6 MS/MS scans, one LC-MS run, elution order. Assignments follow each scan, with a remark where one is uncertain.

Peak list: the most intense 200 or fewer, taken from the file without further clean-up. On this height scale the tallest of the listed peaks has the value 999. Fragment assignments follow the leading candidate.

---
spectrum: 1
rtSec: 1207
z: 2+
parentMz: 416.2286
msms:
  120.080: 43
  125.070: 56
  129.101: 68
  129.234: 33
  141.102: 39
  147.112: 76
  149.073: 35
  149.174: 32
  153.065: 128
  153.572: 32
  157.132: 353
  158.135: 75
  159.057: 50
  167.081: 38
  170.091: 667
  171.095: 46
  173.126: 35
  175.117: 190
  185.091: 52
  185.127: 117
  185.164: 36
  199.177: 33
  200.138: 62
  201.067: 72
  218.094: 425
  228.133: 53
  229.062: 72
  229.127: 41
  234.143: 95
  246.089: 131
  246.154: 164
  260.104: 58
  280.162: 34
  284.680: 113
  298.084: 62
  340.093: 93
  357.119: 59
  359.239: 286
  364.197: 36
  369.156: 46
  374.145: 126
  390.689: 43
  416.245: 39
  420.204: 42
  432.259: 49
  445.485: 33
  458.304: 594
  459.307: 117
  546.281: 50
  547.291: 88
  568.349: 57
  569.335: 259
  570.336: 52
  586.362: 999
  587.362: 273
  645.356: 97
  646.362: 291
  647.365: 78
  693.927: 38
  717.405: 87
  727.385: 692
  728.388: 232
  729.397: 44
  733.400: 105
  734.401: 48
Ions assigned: 175.12 y1 +R; 246.15 y2 +A; 359.24 y3 +L; 458.30 y4 +V; 586.36 y5 +Q; 717.41 y6 +M; 246.09 b2 +NM; 374.15 b3 +Q; 229.13 y2-17; 569.34 y5-17; 229.06 b2-17; 357.12 b3-17; 218.09 a2; 157.13 int. LA-28; 185.13 int. LA; 200.14 int. QV-28; 228.13 int. QV; 260.10 int. MQ; 158.14 int. LA-28 M+1; 459.31 y4 M+1; 570.34 y5-17 M+1; 587.36 y5 M+1
Peptide matches:
  NMQVLAR | 99%
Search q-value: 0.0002

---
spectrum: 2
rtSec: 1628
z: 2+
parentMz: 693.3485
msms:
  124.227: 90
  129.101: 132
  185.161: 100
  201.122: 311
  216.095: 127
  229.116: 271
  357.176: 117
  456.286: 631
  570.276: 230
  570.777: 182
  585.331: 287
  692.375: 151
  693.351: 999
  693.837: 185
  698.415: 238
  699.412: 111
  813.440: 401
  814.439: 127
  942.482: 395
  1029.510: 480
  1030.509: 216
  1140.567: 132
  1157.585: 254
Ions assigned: 456.29 y4; 585.33 y5 +E; 698.42 y6 +L; 813.44 y7 +D; 942.48 y8 +E; 1029.51 y9 +S; 1157.59 y10 +Q; 229.12 b2 +VE; 357.18 b3 +Q; 570.28 y10-18^2; 201.12 a2; 216.10 int. QS; 570.78 y10-18^2 M+1; 814.44 y7 M+1; 1030.51 y9 M+1
Peptide matches:
  VEQSEDLEPALR | 99%
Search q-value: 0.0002

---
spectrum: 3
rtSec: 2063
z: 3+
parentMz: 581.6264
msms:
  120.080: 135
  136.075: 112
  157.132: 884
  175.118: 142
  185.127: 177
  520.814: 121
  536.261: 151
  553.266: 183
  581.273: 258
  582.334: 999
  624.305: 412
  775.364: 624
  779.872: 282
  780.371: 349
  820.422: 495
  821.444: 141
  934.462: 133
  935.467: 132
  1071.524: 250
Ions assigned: 175.12 y1 +R; 553.27 y5; 624.31 y6 +A; 820.42 y8 +PV; 934.46 y9 +N; 1071.52 y10 +H; 536.26 y10^2; 779.87 y15^2; 185.13 b2 +AL; 157.13 a2; 120.08 immonium F; 780.37 y15^2 M+1; 935.47 y9 M+1
Peptide matches:
  ALGEMAVHNPVAGSFSR | 90%
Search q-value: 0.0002

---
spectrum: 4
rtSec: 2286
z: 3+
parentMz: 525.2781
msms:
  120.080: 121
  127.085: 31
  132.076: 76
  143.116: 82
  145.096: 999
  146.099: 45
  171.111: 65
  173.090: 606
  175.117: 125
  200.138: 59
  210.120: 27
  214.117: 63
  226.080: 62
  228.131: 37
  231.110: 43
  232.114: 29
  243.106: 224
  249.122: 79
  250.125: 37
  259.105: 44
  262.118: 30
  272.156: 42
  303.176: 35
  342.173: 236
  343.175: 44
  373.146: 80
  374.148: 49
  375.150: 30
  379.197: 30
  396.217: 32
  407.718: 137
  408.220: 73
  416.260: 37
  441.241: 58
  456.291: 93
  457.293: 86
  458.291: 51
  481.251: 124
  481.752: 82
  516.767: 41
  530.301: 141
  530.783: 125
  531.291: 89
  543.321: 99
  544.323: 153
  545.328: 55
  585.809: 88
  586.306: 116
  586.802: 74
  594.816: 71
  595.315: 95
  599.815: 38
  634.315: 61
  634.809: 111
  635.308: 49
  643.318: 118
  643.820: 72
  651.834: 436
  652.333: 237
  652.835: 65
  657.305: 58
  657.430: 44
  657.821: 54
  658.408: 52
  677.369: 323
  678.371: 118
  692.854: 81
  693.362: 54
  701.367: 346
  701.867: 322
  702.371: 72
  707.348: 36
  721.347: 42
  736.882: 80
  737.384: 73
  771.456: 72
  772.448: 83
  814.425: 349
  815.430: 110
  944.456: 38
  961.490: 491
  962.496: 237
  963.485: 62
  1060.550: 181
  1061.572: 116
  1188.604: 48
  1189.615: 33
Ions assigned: 175.12 y1 +R; 303.18 y2 +Q; 416.26 y3 +I; 530.30 y4 +N; 677.37 y5 +F; 814.43 y6 +H; 407.72 y6^2; 961.49 y7 +F; 481.25 y7^2; 1060.55 y8 +V; 530.78 y8^2; 1188.60 y9 +Q; 594.82 y9^2; 651.83 y10^2 +N; 701.37 y11^2 +V; 736.88 y12^2 +A; 173.09 b2 +TA; 272.16 b3 +V; 944.46 y7-17; 586.31 y9-17^2; 643.32 y10-17^2; 692.85 y11-17^2; 595.32 b6-18; 145.10 a2; 143.12 int. AV-28; 171.11 int. AV; 200.14 int. QV-28; 214.12 int. VN; 228.13 int. QV; 243.11 int. NQ; 262.12 int. FN; 342.17 int. VNQ; 441.24 int. VNQV; 120.08 immonium F; 146.10 a2 M+1; 343.18 int. VNQ M+1; 408.22 y6^2 M+1; 481.75 y7^2 M+1; 586.80 y9-17^2 M+1; 643.82 y10-17^2 M+1; 652.33 y10^2 M+1; 652.84 y10^2 M+2; 678.37 y5 M+1; 693.36 y11-17^2 M+1; 701.87 y11^2 M+1; 702.37 y11^2 M+2; 737.38 y12^2 M+1; 815.43 y6 M+1; 962.50 y7 M+1; 1189.62 y9 M+1
Peptide matches:
  TAVNQVFHFNIQR | 99%
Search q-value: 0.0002

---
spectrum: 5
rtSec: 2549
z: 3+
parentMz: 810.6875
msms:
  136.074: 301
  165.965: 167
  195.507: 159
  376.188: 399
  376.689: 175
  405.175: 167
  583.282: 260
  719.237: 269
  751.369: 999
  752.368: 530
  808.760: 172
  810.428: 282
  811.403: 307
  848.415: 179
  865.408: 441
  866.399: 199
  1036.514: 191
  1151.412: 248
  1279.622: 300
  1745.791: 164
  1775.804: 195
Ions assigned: 583.28 y5; 751.37 y7 +PA; 376.19 y7^2; 865.41 y8 +N; 1279.62 y12; 719.24 b7; 1151.41 b11; 136.07 immonium Y; 376.69 y7^2 M+1; 752.37 y7 M+1
Peptide matches:
  SGDNSEEPGDYPFGLNPAGYTSR | 60%
  other | 40%

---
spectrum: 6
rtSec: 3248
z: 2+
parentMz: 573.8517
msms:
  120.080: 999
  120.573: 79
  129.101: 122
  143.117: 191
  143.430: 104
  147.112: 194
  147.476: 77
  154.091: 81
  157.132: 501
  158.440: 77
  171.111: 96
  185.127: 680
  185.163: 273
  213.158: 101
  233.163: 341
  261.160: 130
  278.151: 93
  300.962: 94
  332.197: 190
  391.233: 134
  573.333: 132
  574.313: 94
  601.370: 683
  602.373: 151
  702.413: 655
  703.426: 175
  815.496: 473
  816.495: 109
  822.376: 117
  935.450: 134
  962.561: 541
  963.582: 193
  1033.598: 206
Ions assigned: 147.11 y1 +K; 278.15 y2 +M; 391.23 y3 +L; 601.37 y5 +PL; 702.41 y6 +T; 815.50 y7 +L; 962.56 y8 +F; 1033.60 y9 +A; 185.13 b2 +LA; 332.20 b3 +F; 129.10 y1-18; 157.13 a2; 233.16 int. FL-28; 261.16 int. FL; 120.08 immonium F; 602.37 y5 M+1; 816.50 y7 M+1
Peptide matches:
  LAFLTPLLMK | 99%
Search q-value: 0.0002

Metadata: Digestion enzyme: trypsin. Instrument: Orbitrap Exploris 480 (fragmentation by HCD).